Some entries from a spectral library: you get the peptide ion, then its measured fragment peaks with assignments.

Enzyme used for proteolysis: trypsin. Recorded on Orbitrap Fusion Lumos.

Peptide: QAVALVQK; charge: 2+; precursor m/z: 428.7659
91.055 9
101.071 6 a1
110.071 2
120.080 4
129.102 12 y1-18
130.086 7 y1-17
143.118 3
147.112 11 y1
149.045 2
154.097 4
155.081 8
157.133 2
167.055 19
171.112 4
175.119 2
182.092 7 b2-18
183.076 3 b2-17
185.128 4
185.164 3
200.103 3 b2
213.159 3
225.042 4
226.118 3
228.134 6
239.150 2
240.134 4
242.149 2 int AVA
254.150 5
257.160 10 y2-18
258.145 18 y2-17
275.171 11 y2
281.160 4 b3-18
282.144 11 b3-17
284.197 7 int VAL
299.172 2 b3
317.217 2
325.186 2
339.201 2
341.019 6
342.997 4
343.197 7
352.197 13 b4-18
353.183 7 b4-17
359.028 100
374.238 13 y3
383.265 2 int VALV
437.287 4
465.282 24 b5-18
483.218 2
487.323 12 y4
517.297 4
541.332 2 y5-17
558.359 22 y5
564.348 7 b6-18
577.293 2
627.342 2
628.330 3
645.358 5
657.427 9 y6
725.384 3
728.460 2 y7
742.404 24
821.485 4
838.513 12
Assignment confidence: 99%

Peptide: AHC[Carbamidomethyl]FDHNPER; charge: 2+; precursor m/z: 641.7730
115.087 1
129.102 9
130.086 3
133.043 2 immonium C(cam)
136.076 2
136.087 5
147.112 4
147.293 1
164.082 3
166.061 6
169.096 2
171.113 2
175.119 17 y1
181.108 16 a2
186.209 1
192.076 16
201.087 2
209.103 48 b2
213.160 2
226.118 4
227.101 2 int PE
244.131 6
244.166 3
252.110 4 int HN
260.115 4
261.156 11
280.109 2
283.140 9
284.125 4
298.097 2 int HC[Carbamidomethyl]
301.151 4
323.127 2
332.193 3
369.134 12 b3
384.185 2 y3-17
401.214 13 y3
411.235 4
412.221 5
429.246 100
440.227 5
485.225 3
498.234 5 y4-17
512.753 3
514.217 4
515.260 8 y4
560.192 4 int HC[Carbamidomethyl]FD
567.276 3
597.739 3 y9-17^2
623.292 6
631.224 3 b5
633.273 4
652.316 55 y5
674.236 7
767.340 11 y6
882.337 5 b7
914.409 32 y7
960.489 7
1056.423 3 y8-18
1057.435 4 y8-18 isotope
1058.408 3
1074.437 86 y8
1176.560 17
1211.502 27 y9
1247.527 8
Assignment confidence: 99%

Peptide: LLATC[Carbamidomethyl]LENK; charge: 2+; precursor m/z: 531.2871
110.071 10
120.081 13
129.102 30 y1-18
130.086 10 y1-17
136.076 19
147.112 22 y1
156.077 5
173.092 7
173.128 9
175.119 6
185.163 8
187.107 6
199.180 60 a2
201.123 6
211.143 5
212.102 5
215.138 5
223.108 25
226.119 8
227.175 23 b2
243.134 8
244.166 7
247.106 5
256.165 11
258.144 12
261.155 11 y2
265.117 5
267.135 9
276.156 14
333.120 4 int ATC[Carbamidomethyl]
375.171 4 int TC[Carbamidomethyl]L
389.240 15
390.198 8 y3
409.198 5 y7-18^2
439.210 5
444.194 5
446.202 9
467.195 5
477.702 5
503.227 16
513.694 5
514.191 8
569.265 4
575.251 7
576.290 9
620.278 7
663.310 18 y5
670.317 4
687.263 4
689.318 5
736.315 8
758.389 5
764.355 25 y6
817.380 20 y7-18
835.396 100 y7
837.433 8
849.394 6
860.420 6
928.382 10
947.384 33
948.479 18 y8
972.409 40
1044.398 34
1061.441 30
Assignment confidence: 99%